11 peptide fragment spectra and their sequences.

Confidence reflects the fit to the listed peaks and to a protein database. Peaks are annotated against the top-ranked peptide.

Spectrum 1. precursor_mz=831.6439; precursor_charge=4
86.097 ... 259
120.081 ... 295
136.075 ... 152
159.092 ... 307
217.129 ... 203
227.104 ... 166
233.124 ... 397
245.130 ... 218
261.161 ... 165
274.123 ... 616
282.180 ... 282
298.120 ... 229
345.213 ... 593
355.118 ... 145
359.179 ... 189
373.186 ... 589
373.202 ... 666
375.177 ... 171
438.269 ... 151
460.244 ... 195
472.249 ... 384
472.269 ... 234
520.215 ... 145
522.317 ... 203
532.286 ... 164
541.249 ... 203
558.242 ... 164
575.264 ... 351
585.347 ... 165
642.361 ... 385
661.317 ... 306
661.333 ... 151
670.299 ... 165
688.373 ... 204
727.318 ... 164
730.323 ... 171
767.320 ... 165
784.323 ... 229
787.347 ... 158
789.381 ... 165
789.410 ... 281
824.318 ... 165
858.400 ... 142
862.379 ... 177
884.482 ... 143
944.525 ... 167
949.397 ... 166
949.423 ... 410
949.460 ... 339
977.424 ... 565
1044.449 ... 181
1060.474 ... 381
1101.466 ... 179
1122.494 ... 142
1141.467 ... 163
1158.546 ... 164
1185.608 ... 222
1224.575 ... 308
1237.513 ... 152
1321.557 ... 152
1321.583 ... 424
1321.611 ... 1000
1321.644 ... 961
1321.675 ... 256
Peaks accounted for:
345.213 → y3 +PTK
460.244 → y4 +D
575.264 → y5 +D
789.410 → y7 +TI
949.423 → y8 +C(cam)
1224.575 → y10 +FQ
1321.611 → y11 +P
661.317 → y11(2+)
274.123 → b2 +LC(cam)
373.186 → b3 +V
585.347 → b5 +VL
642.361 → b6 +G
1185.608 → b11
558.242 → y5-17
1060.474 → y9-17
884.482 → b8-18
227.104 → internal PE
245.130 → internal PF
730.323 → internal PYGPEW
86.097 → imm L/I
120.081 → imm F
136.075 → imm Y
159.092 → imm W
Interpretation: LC(cam)VVLGPYGPEWQENPYPFQC(cam)TIDDPTK
Certainty: 90%
Next best: -
Modifications: carbamidomethylation on C2 and carbamidomethylation on C21
Backbone bonds with an ion: 12 of 27
Order taken from the database: L1-C2, V4-L5, P7-E11, W12-Y17, F19-Q20, T22-I23, P26-K28

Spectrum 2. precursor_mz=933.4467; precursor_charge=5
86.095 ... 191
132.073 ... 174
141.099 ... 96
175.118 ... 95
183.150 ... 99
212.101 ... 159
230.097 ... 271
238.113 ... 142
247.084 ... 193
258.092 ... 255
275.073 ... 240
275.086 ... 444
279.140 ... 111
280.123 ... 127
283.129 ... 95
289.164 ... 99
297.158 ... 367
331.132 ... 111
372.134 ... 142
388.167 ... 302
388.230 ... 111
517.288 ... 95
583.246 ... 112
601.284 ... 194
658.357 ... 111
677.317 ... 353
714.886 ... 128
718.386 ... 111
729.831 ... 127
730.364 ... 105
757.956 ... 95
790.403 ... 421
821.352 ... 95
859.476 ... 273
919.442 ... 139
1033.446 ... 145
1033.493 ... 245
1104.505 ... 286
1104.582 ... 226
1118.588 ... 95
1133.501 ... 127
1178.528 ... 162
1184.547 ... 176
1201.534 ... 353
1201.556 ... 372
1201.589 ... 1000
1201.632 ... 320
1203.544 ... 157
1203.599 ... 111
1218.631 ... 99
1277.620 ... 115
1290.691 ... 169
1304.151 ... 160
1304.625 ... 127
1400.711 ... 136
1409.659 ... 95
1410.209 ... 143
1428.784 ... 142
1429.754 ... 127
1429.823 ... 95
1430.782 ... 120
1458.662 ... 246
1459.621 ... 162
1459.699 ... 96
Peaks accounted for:
175.118 → y1 +R
289.164 → y2 +N
388.230 → y3 +V
677.317 → y5 +C(cam)E
790.403 → y6 +L
919.442 → y7 +E
1033.493 → y8 +N
1104.505 → y9 +A
1201.556 → y10 +P
601.284 → y10(2+)
1458.662 → y12 +PC(cam)
729.831 → y12(2+)
275.086 → b2 +NC(cam)
388.167 → b3 +I
1184.547 → y10-17
247.084 → a2
372.134 → internal PC(cam)N
86.095 → imm L/I
Interpretation: NC(cam)IPLDTYLRPSTLGNIVEEVTHPC(cam)NPNPC(cam)PANELC(cam)EVNR
Certainty: 90%
Next best: -
Modifications: carbamidomethylation on C2, carbamidomethylation on C25, carbamidomethylation on C30 and carbamidomethylation on C36
Backbone bonds with an ion: 12 of 39
Order taken from the database: N1-C2, P4-N28, P29-C30, C36-E37

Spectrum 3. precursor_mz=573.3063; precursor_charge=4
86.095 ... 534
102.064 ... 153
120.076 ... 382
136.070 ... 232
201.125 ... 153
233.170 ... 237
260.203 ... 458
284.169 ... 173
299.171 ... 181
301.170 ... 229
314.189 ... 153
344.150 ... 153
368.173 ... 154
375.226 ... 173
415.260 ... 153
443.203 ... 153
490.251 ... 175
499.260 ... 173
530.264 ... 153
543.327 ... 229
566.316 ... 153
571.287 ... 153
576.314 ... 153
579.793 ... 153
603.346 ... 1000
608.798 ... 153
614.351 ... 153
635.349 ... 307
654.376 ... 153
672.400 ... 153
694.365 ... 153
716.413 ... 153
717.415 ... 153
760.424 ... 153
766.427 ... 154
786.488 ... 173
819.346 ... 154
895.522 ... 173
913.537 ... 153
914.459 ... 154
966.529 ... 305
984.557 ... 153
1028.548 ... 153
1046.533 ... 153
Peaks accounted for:
375.226 → y3 +DLK
490.251 → y4 +D
603.346 → y5 +L
716.413 → y6 +L
1046.533 → y9 +ESN
201.125 → b2 +IS
415.260 → b4 +LT
614.351 → b6 +QA
966.529 → b10-18
86.095 → imm L/I
Interpretation: ISLTQAGLEALFESNLLDDLK
Certainty: 90%
Next best: -
Modifications: none
Backbone bonds with an ion: 8 of 20
Order taken from the database: I1-S2, L3-T4, Q5-A6, G7-F12, E13-N15, D19-K21

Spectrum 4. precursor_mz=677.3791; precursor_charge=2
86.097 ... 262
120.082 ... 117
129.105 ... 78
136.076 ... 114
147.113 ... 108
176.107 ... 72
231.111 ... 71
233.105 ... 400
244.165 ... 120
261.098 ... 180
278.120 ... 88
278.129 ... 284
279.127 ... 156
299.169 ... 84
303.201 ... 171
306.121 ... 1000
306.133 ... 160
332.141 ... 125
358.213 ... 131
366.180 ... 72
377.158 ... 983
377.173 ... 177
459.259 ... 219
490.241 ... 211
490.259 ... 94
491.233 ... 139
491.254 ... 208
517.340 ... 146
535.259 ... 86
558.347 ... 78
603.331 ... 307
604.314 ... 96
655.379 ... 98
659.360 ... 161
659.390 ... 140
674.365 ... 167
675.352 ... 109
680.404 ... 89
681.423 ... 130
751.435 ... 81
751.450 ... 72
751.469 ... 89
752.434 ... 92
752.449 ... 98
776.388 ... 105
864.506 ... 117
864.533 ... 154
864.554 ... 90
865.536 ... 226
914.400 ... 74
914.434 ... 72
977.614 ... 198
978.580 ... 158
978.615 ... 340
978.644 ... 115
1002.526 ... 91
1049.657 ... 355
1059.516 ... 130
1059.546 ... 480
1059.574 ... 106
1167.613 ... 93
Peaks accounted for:
147.113 → y1 +K
490.259 → y4 +DDL
603.331 → y5 +I
366.180 → b3 +EHV
751.435 → b6 +RKT
864.506 → b7 +I
604.314 → b10(2+) +DDL
86.097 → imm L/I
Interpretation: EHVRKTIDDLK
Certainty: 90%
Next best: -
Modifications: none
Backbone bonds with an ion: 4 of 10
Order taken from the database: E1-V3, R4-T6, D8-L10

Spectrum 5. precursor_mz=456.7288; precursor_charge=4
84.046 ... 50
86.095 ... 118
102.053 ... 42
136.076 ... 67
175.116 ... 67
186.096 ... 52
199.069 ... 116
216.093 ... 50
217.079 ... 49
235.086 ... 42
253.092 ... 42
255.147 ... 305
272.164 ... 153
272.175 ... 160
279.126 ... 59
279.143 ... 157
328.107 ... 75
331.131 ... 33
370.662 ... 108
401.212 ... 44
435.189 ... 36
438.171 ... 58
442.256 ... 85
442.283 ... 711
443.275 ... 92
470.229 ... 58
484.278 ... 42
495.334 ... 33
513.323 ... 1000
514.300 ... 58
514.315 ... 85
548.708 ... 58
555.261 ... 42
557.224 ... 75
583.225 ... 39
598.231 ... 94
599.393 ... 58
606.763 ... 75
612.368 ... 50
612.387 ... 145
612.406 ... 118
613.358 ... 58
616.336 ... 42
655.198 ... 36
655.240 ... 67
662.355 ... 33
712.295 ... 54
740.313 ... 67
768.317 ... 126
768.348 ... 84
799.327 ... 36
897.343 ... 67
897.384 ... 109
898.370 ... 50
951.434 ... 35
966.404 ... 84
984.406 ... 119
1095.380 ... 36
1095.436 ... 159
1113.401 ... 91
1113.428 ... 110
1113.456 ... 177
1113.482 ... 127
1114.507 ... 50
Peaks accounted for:
175.116 → y1 +R
272.175 → y2 +P
442.283 → y4 +GI
513.323 → y5 +A
612.387 → y6 +V
438.171 → b4
655.240 → b6 +C(cam)G
768.317 → b7 +I
897.343 → b8 +E
984.406 → b9 +S
1113.428 → b10 +E
557.224 → b10(2+)
606.763 → b11(2+) +V
255.147 → y2-17
1095.436 → b10-18
548.708 → b10-17(2+)
598.231 → b11-17(2+)
768.348 → b15-17(2+)
84.046 → imm E-18
86.095 → imm L/I
Interpretation: GQDHC(cam)GIESEVVAGIPR
Certainty: 99%
Next best: -
Modifications: carbamidomethylation on C5
Backbone bonds with an ion: 11 of 16
Order taken from the database: G1-H4, C5-G6, G14-I15

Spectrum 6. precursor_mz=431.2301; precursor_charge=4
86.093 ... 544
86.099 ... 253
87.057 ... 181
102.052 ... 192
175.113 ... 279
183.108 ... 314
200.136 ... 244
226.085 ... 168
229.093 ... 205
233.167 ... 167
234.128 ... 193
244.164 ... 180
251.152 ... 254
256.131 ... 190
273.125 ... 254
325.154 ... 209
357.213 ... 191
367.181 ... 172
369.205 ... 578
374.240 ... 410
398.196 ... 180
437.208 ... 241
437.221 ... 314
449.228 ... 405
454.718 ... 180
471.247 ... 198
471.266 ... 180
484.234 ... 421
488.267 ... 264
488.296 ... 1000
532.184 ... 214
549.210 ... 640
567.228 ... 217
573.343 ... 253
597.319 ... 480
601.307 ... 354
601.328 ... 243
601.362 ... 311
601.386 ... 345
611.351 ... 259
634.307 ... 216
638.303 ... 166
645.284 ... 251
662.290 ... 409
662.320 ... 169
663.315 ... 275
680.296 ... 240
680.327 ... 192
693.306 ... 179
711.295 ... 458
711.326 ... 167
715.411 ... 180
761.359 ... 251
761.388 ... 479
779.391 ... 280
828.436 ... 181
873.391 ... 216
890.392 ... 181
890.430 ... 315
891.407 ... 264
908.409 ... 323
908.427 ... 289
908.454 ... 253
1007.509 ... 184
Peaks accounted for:
374.240 → y3 +NIK
601.362 → y5 +LN
715.411 → y6 +N
680.296 → b6
908.409 → b8 +VE
454.718 → b8(2+)
357.213 → y3-17
471.247 → y4-17
226.085 → b2-18
549.210 → b5-18
662.290 → b6-18
761.359 → b7-18
890.392 → b8-18
779.391 → b14-18(2+)
86.099 → imm L/I
87.057 → imm N
Interpretation: ENDAHLVEVNLNNIK
Certainty: 90%
Next best: -
Modifications: none
Backbone bonds with an ion: 5 of 14
Order taken from the database: E1-L6, V7-E8, L11-N12, N13-K15

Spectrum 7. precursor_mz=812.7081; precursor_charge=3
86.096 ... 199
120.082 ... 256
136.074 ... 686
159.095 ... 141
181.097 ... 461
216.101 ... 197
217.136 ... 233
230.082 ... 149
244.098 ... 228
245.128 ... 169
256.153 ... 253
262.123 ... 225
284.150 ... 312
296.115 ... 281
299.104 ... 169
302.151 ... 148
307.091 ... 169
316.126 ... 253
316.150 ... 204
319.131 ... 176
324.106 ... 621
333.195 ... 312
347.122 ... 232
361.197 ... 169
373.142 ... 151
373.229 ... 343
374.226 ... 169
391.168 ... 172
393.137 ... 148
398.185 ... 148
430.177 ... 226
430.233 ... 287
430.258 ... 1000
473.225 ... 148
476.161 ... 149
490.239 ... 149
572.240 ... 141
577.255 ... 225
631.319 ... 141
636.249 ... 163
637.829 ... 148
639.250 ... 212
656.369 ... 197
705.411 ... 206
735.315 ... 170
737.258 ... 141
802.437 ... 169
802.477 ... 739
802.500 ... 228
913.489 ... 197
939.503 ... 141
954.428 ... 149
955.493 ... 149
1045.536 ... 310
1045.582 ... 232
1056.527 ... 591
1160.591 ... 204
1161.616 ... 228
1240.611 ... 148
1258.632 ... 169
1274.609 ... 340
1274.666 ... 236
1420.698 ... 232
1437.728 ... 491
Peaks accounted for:
333.195 → y2 +WK
705.411 → y5 +FKP
802.477 → y6 +P
1045.536 → y8 +NE
1160.591 → y9 +D
1274.609 → y10 +N
637.829 → y10(2+)
324.106 → b2 +YC(cam)
913.489 → y7-18
296.115 → a2
373.229 → internal PFK
430.177 → internal WEN
476.161 → internal C(cam)WE
120.082 → imm F
136.074 → imm Y
159.095 → imm W
Interpretation: YC(cam)WENFVYNDNEPFKPWK
Certainty: 90%
Next best: -
Modifications: carbamidomethylation on C2
Backbone bonds with an ion: 7 of 17
Order taken from the database: Y1-C2, W3-Y8, N11-E12, F14-P16, W17-K18

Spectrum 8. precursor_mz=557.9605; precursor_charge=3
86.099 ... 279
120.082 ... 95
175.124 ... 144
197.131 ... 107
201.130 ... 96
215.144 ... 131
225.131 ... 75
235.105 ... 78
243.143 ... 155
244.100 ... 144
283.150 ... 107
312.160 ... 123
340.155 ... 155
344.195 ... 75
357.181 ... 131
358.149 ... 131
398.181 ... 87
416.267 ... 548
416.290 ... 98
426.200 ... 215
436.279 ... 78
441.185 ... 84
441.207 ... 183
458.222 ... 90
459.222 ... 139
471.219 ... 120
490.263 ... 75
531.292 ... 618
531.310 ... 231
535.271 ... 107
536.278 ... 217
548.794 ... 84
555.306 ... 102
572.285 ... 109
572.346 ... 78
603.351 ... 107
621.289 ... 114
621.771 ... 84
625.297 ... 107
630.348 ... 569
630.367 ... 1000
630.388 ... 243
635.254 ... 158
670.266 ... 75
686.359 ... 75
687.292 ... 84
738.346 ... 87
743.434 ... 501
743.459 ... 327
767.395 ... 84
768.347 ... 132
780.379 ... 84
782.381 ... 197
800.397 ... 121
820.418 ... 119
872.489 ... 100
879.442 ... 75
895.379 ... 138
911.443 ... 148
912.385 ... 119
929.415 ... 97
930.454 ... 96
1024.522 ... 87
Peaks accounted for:
416.267 → y3 +LQR
531.292 → y4 +D
630.348 → y5 +V
743.434 → y6 +I
872.489 → y7 +E
572.285 → b5
929.415 → b8 +NNE
340.155 → b3-18
782.381 → b7-18
912.385 → b8-17
471.219 → internal LNNE
86.099 → imm L/I
Interpretation: ELDTLNNEIVDLQR
Certainty: 90%
Next best: -
Modifications: none
Backbone bonds with an ion: 6 of 13
Order taken from the database: E1-L5, L12-R14

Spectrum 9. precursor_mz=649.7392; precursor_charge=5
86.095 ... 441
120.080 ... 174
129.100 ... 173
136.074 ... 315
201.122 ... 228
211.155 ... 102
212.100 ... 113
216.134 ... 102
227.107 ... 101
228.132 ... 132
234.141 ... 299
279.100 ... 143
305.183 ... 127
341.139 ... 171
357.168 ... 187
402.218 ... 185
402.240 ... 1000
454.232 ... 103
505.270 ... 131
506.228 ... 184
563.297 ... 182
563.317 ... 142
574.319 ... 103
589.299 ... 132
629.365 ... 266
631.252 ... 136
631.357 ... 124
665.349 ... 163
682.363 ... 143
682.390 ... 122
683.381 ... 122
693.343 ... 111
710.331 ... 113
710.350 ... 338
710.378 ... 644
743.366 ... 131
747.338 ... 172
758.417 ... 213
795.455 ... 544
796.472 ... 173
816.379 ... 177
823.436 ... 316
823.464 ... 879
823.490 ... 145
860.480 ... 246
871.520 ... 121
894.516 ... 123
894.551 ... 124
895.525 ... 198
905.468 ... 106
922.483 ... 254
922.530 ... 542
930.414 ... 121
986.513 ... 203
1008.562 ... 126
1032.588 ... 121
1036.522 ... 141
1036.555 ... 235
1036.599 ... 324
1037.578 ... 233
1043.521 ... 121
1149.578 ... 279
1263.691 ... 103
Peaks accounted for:
234.141 → y2 +SK
305.183 → y3 +A
402.240 → y4 +P
629.365 → y6 +NL
758.417 → y7 +E
986.513 → y9 +DL
1149.578 → y10 +Y
563.297 → b5
710.350 → b6 +F
823.436 → b7 +L
922.530 → b8 +V
1036.555 → b9 +N
216.134 → y2-18
120.080 → b2-17(2+)
402.218 → b3-17
201.122 → b3-18(2+)
693.343 → b6-17
795.455 → a7
894.516 → a8
1008.562 → a9
279.100 → internal YD
454.232 → internal ENLP
505.270 → internal LLYD
86.095 → imm L/I
136.074 → imm Y
Interpretation: RVYGSFLVNPESGYNVSLLYDLENLPASK
Certainty: 90%
Next best: -
Modifications: none
Backbone bonds with an ion: 12 of 28
Order taken from the database: R1-S5, P10-L19, D21-L22, N24-L25, S28-K29

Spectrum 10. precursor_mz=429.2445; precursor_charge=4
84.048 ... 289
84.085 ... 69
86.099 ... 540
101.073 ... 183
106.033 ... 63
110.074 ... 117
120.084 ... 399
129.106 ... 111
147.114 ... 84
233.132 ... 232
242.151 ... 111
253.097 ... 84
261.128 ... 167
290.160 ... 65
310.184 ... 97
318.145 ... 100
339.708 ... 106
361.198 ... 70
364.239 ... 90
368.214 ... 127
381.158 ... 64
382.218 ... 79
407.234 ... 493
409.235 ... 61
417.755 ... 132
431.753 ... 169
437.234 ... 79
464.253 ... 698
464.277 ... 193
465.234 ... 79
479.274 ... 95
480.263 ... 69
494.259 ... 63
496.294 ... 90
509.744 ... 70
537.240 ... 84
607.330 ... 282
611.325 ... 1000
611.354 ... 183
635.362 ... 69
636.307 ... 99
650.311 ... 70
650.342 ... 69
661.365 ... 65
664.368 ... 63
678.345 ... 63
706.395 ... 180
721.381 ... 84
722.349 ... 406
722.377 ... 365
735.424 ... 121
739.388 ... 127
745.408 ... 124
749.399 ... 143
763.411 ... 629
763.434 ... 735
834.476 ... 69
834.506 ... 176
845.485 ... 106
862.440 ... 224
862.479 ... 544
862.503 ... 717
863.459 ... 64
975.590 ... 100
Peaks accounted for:
147.114 → y1 +K
310.184 → y2 +Y
407.234 → y3 +P
464.253 → y4 +G
611.325 → y5 +F
739.388 → y6 +Q
364.239 → b3 +LLH
607.330 → b5 +DQ
706.395 → b6 +V
763.411 → b7 +G
382.218 → b7(2+)
862.479 → b8 +V
431.753 → b8(2+)
975.590 → b9 +I
722.349 → y6-17
745.408 → b7-18
479.274 → b9-18(2+)
735.424 → a7
233.132 → internal PY-28
242.151 → internal IQ
253.097 → internal HD
261.128 → internal PY
381.158 → internal HDQ
86.099 → imm L/I
101.073 → imm Q
110.074 → imm H
120.084 → imm F
Interpretation: LLHDQVGVIQFGPYK
Certainty: 99%
Next best: -
Modifications: none
Backbone bonds with an ion: 11 of 14
Order taken from the database: L1-H3, D4-Q5

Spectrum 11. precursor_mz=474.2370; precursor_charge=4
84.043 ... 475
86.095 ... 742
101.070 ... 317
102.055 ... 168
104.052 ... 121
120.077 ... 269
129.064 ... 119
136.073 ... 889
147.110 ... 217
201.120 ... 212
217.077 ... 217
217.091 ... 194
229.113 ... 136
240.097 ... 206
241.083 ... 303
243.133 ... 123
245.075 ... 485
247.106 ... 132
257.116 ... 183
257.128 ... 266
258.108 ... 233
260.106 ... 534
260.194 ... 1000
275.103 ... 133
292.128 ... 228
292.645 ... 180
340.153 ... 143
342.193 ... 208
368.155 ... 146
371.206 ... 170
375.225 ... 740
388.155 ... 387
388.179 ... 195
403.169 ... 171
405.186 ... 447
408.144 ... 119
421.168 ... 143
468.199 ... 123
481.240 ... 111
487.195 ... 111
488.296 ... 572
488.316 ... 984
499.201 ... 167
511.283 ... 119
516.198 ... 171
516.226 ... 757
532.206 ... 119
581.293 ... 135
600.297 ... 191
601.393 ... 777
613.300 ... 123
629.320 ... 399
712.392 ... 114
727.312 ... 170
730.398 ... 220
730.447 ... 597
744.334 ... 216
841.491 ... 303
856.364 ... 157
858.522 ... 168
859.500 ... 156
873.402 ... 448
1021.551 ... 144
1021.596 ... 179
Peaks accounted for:
260.194 → y2 +IK
375.225 → y3 +D
488.316 → y4 +L
601.393 → y5 +L
730.447 → y6 +E
1021.551 → y8 +YQ
511.283 → y8(2+)
260.106 → b2 +MQ
516.226 → b4 +QQ
629.320 → b5 +L
744.334 → b6 +D
499.201 → b4-17
727.312 → b6-17
856.364 → b7-17
240.097 → internal QE-18
243.133 → internal EL
245.075 → internal DE
258.108 → internal QE
292.128 → internal YQ
408.144 → internal DEY
86.095 → imm L/I
101.070 → imm Q
102.055 → imm E
104.052 → imm M
Interpretation: MQQQLDEYQELLDIK
Certainty: 99%
Next best: -
Modifications: none
Backbone bonds with an ion: 10 of 14
Order taken from the database: M1-Q2, Y8-Q9, I14-K15

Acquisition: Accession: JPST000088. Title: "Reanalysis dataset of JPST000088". The sample was sourced from Homo sapiens. The protease here was trypsin. Analysis was carried out on TripleTOF 5600.